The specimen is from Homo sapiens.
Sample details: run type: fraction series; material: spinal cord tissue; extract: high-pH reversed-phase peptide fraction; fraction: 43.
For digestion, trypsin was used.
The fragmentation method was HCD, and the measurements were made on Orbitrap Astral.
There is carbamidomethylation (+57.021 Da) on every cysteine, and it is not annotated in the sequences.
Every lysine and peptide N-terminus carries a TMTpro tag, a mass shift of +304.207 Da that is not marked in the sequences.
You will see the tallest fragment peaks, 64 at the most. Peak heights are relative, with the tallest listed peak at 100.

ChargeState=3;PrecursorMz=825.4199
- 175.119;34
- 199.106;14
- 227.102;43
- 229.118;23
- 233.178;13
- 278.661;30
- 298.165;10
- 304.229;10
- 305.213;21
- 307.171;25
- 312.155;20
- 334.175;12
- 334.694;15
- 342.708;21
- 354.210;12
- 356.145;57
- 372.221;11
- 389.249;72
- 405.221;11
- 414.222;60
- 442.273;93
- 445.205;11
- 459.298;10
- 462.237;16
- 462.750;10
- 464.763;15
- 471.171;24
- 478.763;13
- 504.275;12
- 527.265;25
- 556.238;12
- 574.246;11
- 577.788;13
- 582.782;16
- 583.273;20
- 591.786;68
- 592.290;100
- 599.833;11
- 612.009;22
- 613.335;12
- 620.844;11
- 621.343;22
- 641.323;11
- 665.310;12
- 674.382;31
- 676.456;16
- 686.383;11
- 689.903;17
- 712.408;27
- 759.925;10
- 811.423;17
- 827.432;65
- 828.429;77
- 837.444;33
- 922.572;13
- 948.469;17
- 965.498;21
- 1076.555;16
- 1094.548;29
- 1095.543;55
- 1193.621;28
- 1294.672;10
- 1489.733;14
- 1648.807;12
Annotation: y1 = 175.119 | PE-CO internal = 199.106 | PE internal = 227.102 | EV internal = 229.118 | b2^2 = 278.661 | b3-H2O^2 = 298.165 | whole tag = 305.213 | b3^2 = 307.171 | VDP internal = 312.155 | YGI internal = 334.175 | PEE internal = 356.145 | y3-NH3 = 372.221 | y3 = 389.249 | b5-H2O^2 = 405.221 | b5^2 = 414.222 | b1 = 442.273 | QYGI internal = 462.237 | b6^2 = 462.750 | DPEE internal = 471.171 | y4 = 504.275 | b7^2 = 527.265 | b8-H2O^2 = 582.782 | b8-NH3^2 = 583.273 | b8^2 = 591.786 | b3 = 613.335 | b9^2 = 641.323 | y6 = 674.382 | b4 = 712.408 | b5 = 827.432 | y7 = 837.444 | y8-NH3 = 948.469 | y8 = 965.498 | y9-H2O = 1076.555 | y9 = 1094.548 | y10 = 1193.621
Candidates:
1. HNGVDPEEVVEQYGIDTIR (very strong, 99%)
Molecular formula: C101[13C]7H169N27[15N]2O37 | Explained intensity: 63% | Source protein: Leucine--tRNA ligase, mitochondrial (LARS2, Q15031) | Location: 645-663 | Taxon: Homo sapiens | Residues whose order the peaks leave open: G14-I15, T17-I18